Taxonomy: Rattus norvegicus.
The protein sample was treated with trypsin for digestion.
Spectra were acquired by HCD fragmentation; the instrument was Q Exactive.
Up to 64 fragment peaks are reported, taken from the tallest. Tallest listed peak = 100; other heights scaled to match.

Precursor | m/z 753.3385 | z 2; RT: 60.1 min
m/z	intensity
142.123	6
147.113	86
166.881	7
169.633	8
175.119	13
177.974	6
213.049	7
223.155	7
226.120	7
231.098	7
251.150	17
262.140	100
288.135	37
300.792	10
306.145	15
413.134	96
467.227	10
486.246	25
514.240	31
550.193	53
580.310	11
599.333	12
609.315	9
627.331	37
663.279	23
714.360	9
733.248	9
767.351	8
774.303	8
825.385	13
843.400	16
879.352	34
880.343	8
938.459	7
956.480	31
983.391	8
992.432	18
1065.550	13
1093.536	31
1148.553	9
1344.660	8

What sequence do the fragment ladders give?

With m/z 753.3385 and charge 2+, the precursor has a neutral mass of 1504.662 Da.

y fragments, read from the C-terminus, starting with one water and one proton (19.018):
y1 147.113: +128.095 = K
y2 262.140: +115.027 = D
y3 413.134: +150.994 = C(+47.98)
y4 550.193: +137.059 = H
y5 663.279: +113.086 = L/I
y7 879.352: +216.073 = a gap, perhaps D + T, or E + S
y8 992.432: +113.080 = L/I
From: last y ion; to: whole peptide (MH+); difference: 513.24 = a gap that this step does not resolve

b series, reading in from the N-terminus, initial value a proton (1.007):
b 306.145: +305.138 = a gap that this step does not resolve
b 514.240: +208.095 = a gap, perhaps A + H
b 627.331: +113.091 = L/I
b 714.360: +87.029 = S
b 843.400: +129.040 = E
b 956.480: +113.080 = L/I
b 1093.536: +137.056 = H
Interval from the last b ion to the full peptide (MH+ less H2O): 394.12 = a gap that this step does not resolve

Result: <305.138><208.095>LSELHC[Trioxidation]DK, incomplete where a mass is shown. L stands for leucine or isoleucine, which have the same mass.

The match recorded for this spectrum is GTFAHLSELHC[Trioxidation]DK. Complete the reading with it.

The gap of 305.138 is GTF, calculated 305.138.
The gap of 208.095 is AH, calculated 208.096.
The peptide's calculated mass is 1504.662 Da.

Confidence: 90%
Labelled peaks: y1 at 147.11 | internal-HL-CO at 223.16 | internal-HL at 251.15 | y2 at 262.14 | b3-H2O at 288.14 | b3 at 306.15 | y3 at 413.13 | internal-HLSE at 467.23 | a5 at 486.25 | b5 at 514.24 | y4 at 550.19 | a6 at 599.33 | b6-H2O at 609.32 | b6 at 627.33 | y5 at 663.28 | b7 at 714.36 | y6-H2O at 774.30 | b8-H2O at 825.39 | b8 at 843.40 | y7 at 879.35 | b9-H2O at 938.46 | b9 at 956.48 | y8 at 992.43 | a10 at 1065.55 | b10 at 1093.54